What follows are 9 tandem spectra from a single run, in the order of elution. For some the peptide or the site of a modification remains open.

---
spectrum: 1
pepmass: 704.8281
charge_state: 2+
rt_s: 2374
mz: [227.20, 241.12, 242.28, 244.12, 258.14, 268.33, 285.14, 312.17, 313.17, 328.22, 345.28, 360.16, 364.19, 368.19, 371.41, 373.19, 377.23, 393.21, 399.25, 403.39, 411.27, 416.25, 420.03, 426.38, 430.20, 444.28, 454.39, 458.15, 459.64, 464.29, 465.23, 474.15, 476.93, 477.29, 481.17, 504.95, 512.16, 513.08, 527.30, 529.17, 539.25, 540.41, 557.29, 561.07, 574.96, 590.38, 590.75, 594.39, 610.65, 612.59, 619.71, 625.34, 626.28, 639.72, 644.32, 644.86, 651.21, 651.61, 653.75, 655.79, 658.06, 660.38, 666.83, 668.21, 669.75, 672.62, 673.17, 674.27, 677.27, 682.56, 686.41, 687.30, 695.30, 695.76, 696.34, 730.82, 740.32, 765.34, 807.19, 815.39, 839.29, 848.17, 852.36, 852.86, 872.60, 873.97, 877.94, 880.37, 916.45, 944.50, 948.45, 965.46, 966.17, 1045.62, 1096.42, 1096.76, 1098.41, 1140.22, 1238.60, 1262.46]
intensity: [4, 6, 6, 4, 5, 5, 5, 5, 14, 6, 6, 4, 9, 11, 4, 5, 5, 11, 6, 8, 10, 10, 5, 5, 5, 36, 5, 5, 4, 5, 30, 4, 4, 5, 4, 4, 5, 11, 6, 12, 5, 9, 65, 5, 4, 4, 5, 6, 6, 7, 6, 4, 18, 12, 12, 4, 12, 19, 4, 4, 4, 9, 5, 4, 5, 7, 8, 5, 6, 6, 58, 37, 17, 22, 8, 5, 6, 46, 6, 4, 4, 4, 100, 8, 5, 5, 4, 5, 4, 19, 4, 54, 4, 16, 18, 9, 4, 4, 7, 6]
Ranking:
1. VAAAMISNGETGC(+57.02)K (99%)
Precursor neutral mass: 1407.642 Da
Assignments: b3 = 242.28 | a4 = 285.14 | b4 = 313.17 | y3 = 364.19 | a5 = 416.25 | b5 = 444.28 | y4 = 465.23 | b6-H2O = 539.25 | b6 = 557.29 | y5 = 594.39 | b7-H2O = 626.28 | b7 = 644.32 | y6 = 651.21 | p-H2O++ = 695.76 | b8-H2O = 740.32 | y7 = 765.34 | b9 = 815.39 | y8 = 852.36 | a10 = 916.45 | b10 = 944.50 | y9-NH3 = 948.45 | y9 = 965.46 | b11 = 1045.62 | y10 = 1096.42 | y12 = 1238.60

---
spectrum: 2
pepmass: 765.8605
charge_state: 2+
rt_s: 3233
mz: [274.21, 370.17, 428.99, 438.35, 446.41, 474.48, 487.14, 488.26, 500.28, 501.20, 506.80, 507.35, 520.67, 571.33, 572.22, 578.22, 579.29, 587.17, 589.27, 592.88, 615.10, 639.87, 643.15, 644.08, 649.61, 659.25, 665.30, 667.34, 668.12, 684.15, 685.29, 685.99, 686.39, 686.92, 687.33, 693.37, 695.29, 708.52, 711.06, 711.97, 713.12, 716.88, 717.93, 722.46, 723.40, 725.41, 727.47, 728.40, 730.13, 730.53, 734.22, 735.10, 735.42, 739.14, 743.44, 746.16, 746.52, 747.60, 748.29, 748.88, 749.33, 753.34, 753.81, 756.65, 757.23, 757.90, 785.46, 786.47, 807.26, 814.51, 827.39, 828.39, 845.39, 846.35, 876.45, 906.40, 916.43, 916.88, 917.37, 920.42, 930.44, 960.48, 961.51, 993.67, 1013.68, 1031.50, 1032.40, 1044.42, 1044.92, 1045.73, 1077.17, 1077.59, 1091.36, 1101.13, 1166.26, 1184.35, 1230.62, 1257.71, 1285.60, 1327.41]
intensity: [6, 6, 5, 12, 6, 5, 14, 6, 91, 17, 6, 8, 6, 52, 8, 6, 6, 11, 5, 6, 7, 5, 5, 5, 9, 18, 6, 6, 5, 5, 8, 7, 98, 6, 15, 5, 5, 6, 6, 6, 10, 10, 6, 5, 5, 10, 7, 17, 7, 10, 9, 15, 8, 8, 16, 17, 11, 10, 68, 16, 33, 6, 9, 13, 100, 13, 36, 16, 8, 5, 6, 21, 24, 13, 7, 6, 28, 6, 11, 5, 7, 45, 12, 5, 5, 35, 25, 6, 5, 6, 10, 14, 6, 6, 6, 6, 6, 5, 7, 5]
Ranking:
1. VSDGQQMVDAPEVR (99%)
Precursor neutral mass: 1529.706 Da
Assignments: b5 = 487.14 | y4 = 500.28 | y4 13C = 501.20 | y5 = 571.33 | y5 13C = 572.22 | y6 = 686.39 | b7-H2O = 728.40 | p-H2O++ = 757.23 | y7 = 785.46 | y7 13C = 786.47 | b8-H2O = 827.39 | b8-NH3 = 828.39 | b8 = 845.39 | b8 13C = 846.35 | y8 = 916.43 | b9 = 960.48 | b9 13C = 961.51 | b10 = 1031.50 | b10 13C = 1032.40 | y9 = 1044.42

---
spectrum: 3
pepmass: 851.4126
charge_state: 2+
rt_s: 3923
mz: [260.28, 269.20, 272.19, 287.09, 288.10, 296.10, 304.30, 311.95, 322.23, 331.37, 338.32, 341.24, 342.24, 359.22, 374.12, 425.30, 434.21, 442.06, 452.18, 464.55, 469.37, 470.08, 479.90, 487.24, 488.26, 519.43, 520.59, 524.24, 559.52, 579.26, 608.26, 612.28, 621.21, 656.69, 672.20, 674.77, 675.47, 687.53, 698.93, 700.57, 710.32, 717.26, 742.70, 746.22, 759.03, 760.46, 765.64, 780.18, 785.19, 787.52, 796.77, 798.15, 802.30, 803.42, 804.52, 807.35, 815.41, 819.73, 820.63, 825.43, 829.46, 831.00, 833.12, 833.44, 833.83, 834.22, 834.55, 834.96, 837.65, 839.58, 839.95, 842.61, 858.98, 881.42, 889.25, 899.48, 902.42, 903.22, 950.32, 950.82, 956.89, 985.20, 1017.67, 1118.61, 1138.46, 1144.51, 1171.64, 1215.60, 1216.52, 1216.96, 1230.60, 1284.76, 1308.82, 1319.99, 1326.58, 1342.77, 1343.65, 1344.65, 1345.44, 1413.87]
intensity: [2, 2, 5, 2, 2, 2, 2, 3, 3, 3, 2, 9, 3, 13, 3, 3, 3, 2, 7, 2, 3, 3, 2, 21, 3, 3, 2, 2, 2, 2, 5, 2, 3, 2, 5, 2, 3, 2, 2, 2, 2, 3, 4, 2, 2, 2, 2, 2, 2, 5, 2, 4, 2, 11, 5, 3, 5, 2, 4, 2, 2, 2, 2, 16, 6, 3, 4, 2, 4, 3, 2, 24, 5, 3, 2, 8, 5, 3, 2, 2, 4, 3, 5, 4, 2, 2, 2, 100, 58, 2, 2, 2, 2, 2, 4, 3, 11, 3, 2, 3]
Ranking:
1. LSSAQPTDVEDSLSPR (99%)
Precursor neutral mass: 1700.811 Da
Assignments: y2 = 272.19 | b3 = 288.10 | b4-H2O or y3-H2O = 341.24 | b4 or y3 = 359.22 | b5 = 487.24 | b5 13C = 488.26 | y7 = 803.42 | y7 13C = 804.52 | p-H2O++ = 842.61 | b9-H2O = 881.42 | b9 = 899.48 | y8 = 902.42 | y10 = 1118.61 | y11 = 1215.60 | y11 13C = 1216.52 | b12 = 1230.60 | y12 or b13 = 1343.65

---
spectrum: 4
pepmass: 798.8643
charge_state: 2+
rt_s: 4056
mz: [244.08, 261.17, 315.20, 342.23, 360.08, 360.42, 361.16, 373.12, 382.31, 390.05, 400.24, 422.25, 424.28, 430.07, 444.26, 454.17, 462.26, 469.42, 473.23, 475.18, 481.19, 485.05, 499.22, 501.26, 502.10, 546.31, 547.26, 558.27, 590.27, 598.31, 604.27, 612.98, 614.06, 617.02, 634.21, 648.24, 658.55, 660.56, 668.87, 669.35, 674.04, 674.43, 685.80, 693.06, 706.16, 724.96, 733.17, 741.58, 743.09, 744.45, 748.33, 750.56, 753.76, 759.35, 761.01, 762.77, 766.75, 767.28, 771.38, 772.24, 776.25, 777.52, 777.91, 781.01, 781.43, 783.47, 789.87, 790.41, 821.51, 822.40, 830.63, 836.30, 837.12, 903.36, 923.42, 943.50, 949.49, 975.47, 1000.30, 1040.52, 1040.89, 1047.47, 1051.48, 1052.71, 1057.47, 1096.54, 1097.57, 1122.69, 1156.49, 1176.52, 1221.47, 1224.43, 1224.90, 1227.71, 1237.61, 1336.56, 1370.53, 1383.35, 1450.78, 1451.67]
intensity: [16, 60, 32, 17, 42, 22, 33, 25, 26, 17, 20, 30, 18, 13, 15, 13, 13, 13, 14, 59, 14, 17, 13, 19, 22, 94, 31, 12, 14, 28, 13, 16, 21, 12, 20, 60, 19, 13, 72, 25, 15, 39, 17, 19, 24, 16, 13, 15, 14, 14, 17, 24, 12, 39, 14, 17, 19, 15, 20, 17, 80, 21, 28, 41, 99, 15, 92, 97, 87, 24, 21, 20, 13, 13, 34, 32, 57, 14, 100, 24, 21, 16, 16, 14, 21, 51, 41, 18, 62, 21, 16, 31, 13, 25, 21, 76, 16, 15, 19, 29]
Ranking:
1. GEGEQFQFQADVNK (99%)
Precursor neutral mass: 1595.714 Da
Assignments: b3 = 244.08 | y2 = 261.17 | y3-H2O = 342.23 | y3 = 360.08 | b4 = 373.12 | a5 = 473.23 | y4 = 475.18 | b5 = 501.26 | y5 = 546.31 | y5 13C = 547.26 | y10++ = 612.98 | b6 = 648.24 | y6 = 674.43 | a7 = 748.33 | b7 = 776.25 | p-H2O++ = 789.87 | y7 = 821.51 | y7 13C = 822.40 | b8 = 923.42 | y8 = 949.49 | b9 = 1051.48 | y9 = 1096.54 | y9 13C = 1097.57 | y10 = 1224.43 | b11 = 1237.61 | b12 = 1336.56

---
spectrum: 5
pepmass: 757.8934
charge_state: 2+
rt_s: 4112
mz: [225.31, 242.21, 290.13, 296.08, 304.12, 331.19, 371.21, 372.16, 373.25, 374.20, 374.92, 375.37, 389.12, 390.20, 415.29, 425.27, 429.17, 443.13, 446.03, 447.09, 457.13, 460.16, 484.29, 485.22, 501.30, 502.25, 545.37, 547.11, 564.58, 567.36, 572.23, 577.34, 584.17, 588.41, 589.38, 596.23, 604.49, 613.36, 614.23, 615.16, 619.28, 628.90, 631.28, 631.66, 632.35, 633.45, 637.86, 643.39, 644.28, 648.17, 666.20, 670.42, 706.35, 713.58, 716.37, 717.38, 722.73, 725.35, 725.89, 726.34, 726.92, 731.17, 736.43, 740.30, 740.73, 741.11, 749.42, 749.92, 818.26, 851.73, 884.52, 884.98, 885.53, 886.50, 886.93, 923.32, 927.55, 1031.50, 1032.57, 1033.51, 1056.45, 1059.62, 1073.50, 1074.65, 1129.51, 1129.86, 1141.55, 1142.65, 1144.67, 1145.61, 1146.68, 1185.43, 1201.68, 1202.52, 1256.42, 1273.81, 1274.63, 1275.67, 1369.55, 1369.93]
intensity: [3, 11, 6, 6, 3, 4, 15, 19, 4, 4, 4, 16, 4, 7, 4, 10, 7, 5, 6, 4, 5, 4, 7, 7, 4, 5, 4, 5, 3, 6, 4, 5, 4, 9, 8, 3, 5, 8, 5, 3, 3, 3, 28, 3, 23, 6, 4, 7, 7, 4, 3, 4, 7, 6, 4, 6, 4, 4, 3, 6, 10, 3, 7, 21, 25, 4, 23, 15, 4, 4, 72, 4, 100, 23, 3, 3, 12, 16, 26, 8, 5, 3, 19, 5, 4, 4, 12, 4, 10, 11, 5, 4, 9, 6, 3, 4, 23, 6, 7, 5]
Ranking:
1. LQELM(+15.99)PAQQEALK (99%)
Precursor neutral mass: 1513.772 Da
Assignments: b2 = 242.21 | y3 = 331.19 | b3 = 371.21 | b4 = 484.29 | y5 = 588.41 | b5-H2O = 613.36 | b5 = 631.28 | y6 = 716.37 | y8 = 884.52 | b8 = 927.55 | y9 = 1031.50 | y10 = 1144.67

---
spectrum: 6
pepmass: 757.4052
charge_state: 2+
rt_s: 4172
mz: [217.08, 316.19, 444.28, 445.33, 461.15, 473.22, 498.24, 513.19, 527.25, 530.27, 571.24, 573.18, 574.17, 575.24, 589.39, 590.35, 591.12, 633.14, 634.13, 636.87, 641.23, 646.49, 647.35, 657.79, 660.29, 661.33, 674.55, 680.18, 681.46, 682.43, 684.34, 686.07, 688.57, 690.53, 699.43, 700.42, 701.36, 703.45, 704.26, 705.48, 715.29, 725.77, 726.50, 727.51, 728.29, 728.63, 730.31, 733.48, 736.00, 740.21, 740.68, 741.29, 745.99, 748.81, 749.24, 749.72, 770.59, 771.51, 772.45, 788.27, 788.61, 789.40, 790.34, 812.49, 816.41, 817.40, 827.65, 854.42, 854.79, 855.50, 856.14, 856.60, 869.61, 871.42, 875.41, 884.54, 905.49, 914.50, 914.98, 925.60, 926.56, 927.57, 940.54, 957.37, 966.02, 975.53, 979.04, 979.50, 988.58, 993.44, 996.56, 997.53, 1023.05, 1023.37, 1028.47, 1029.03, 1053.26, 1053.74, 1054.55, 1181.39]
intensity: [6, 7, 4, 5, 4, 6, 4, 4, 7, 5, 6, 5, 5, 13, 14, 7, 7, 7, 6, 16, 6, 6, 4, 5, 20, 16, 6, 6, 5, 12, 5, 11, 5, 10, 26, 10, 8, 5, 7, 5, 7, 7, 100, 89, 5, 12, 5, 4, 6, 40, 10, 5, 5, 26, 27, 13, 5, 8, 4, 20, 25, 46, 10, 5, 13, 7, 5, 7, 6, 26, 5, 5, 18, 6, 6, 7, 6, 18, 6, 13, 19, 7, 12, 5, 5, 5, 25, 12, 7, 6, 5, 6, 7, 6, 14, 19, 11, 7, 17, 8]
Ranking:
1. LEFAGAAQPGGAAVVR (90%)
Precursor neutral mass: 1512.796 Da
Assignments: y4 = 444.28 | b6 = 589.39 | b6 13C = 590.35 | b7 = 660.29 | y8 = 726.50 | p-H2O++ = 748.81 | b8-H2O = 770.59 | b8-NH3 = 771.51 | b8-NH3 13C = 772.45 | b8 = 788.61 | a10 = 914.50 | y10 = 925.60 | y11-NH3 = 979.50 | y11 = 996.56

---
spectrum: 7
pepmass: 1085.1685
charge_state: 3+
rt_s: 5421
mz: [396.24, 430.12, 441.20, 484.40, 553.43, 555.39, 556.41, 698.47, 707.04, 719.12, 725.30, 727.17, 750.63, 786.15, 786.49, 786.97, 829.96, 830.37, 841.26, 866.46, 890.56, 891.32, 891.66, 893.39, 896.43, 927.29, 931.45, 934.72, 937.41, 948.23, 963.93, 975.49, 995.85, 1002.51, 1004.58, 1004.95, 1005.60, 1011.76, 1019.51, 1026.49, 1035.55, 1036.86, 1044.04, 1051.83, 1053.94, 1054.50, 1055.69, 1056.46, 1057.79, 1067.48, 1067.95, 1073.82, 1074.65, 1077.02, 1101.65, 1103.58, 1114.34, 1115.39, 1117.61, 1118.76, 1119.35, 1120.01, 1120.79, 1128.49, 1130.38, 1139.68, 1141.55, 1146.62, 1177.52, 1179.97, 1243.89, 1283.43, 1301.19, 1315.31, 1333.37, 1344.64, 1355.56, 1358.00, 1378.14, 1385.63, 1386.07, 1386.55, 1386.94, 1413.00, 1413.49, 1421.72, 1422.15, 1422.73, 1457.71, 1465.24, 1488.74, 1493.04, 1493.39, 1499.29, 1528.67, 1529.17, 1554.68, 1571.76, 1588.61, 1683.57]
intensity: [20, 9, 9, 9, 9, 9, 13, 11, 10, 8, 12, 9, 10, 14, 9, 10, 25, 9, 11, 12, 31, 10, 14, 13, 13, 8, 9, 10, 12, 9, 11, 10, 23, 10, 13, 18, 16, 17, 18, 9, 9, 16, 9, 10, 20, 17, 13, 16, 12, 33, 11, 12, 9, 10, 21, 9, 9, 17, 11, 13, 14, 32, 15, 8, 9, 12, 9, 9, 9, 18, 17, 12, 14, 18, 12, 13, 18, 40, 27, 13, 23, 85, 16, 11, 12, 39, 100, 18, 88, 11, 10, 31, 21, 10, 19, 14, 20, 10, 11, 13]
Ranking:
1. AQAAAAGNDDMMGGMGM(+15.99)SPNLEINPTHPVVLK (80%)
2. AQAAAAGNDDMMGGM(+15.99)GMSPNLEINPTHPVVLK (10%)
These differ only in where the modification sits.
Precursor neutral mass: 3252.484 Da
Assignments under the best match: b6 = 484.40 | y5 = 555.39 | b16++ = 725.30 | y14++ = 786.15 | y8 = 890.56 | y17++ = 931.45 | y9 or b21++ = 1004.58 | y20++ = 1053.94 | y10 = 1117.61 | y21++ = 1120.01 | b12-NH3 = 1130.38 | y26++ = 1385.63 | b18 = 1683.57

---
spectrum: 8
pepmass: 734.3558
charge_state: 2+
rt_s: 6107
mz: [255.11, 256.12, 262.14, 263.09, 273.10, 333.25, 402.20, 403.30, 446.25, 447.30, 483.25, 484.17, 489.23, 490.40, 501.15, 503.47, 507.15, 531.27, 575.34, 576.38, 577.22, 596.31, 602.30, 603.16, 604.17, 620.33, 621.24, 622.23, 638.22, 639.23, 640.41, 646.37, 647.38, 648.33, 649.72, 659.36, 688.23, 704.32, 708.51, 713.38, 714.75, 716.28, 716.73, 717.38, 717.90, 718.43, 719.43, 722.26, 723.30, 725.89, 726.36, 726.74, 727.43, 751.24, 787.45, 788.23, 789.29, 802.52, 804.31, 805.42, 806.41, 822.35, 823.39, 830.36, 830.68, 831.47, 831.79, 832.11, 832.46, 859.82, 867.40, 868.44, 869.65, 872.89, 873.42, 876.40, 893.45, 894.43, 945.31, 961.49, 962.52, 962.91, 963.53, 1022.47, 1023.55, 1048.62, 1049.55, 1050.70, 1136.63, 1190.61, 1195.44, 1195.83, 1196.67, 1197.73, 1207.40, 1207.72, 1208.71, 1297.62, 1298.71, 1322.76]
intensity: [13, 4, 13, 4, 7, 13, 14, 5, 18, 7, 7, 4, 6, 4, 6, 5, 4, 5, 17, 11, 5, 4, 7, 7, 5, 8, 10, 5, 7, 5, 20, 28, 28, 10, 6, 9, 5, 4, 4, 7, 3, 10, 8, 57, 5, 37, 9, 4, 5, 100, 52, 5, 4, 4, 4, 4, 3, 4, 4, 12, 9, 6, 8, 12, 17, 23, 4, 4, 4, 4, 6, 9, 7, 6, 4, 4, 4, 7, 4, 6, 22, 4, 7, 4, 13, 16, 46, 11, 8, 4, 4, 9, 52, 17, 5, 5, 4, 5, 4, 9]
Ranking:
1. NGTFSMLAAELADK (99%)
Precursor neutral mass: 1466.697 Da
Assignments: b3-H2O = 255.11 | y2 = 262.14 | b3 = 273.10 | y3 = 333.25 | b4-H2O = 402.20 | y4 = 446.25 | y4 13C = 447.30 | b5-H2O = 489.23 | b5 = 507.15 | y5 = 575.34 | b6-H2O = 620.33 | b6-NH3 = 621.24 | b6-NH3 13C = 622.23 | b6 = 638.22 | y6 = 646.37 | y7 = 717.38 | b8-H2O = 804.31 | b8-NH3 = 805.42 | b8 = 822.35 | y8 = 830.36 | b9-NH3 = 876.40 | b9 = 893.45 | y9 = 961.49 | b10 = 1022.47 | y10 = 1048.62

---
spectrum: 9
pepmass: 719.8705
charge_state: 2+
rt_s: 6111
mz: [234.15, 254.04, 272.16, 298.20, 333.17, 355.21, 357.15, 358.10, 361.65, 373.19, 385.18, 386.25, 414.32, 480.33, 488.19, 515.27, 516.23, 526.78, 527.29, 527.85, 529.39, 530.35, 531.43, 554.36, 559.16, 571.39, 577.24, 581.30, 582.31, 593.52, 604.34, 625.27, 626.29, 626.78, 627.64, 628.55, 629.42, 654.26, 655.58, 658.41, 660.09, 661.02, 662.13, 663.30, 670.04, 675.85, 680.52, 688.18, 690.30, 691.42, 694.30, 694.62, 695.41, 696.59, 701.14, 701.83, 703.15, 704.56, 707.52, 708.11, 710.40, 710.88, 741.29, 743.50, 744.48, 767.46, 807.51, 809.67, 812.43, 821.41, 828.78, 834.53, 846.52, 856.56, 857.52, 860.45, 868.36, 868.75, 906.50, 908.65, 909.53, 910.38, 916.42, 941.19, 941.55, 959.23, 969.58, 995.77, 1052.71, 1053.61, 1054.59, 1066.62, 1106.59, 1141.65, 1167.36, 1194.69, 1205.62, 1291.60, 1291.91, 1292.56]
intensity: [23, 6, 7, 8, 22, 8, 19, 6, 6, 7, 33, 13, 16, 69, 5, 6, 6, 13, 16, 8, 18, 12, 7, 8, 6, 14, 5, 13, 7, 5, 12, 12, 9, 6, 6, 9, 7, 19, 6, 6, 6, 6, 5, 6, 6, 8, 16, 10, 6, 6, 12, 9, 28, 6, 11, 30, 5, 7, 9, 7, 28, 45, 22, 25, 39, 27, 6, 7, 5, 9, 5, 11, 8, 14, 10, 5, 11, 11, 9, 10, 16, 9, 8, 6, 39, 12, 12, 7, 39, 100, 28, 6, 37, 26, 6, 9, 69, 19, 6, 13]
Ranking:
1. (+42.01)-AALGDTTSSLFVSK (99%)
Precursor neutral mass: 1437.726 Da
Assignments: y2 = 234.15 | b3 = 298.20 | y3 = 333.17 | b4 = 355.21 | y4 = 480.33 | b6 or y11++ = 571.39 | y5 = 593.52 | y6 = 680.52 | p-H2O++ = 710.88 | b8-H2O = 741.29 | y7 = 767.46 | b9 = 846.52 | y8 = 868.36 | b10-H2O = 941.55 | y9 = 969.58 | y10-H2O = 1066.62 | b11 = 1106.59 | y11 = 1141.65 | b12 = 1205.62

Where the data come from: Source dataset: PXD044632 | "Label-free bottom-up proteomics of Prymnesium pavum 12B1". The sample was taken from Prymnesium parvum. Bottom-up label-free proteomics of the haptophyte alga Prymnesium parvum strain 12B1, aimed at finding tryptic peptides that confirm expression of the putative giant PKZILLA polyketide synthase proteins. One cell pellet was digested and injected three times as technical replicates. Sample details: strain: 12B1; material: lyophilized cell pellet; extract: tryptic peptides (urea/SDS lysate). Peptides were generated by digestion with trypsin. Acquisition: CID on Orbitrap Fusion. Fragments were measured at unit resolution, so match them within 0.5 m/z.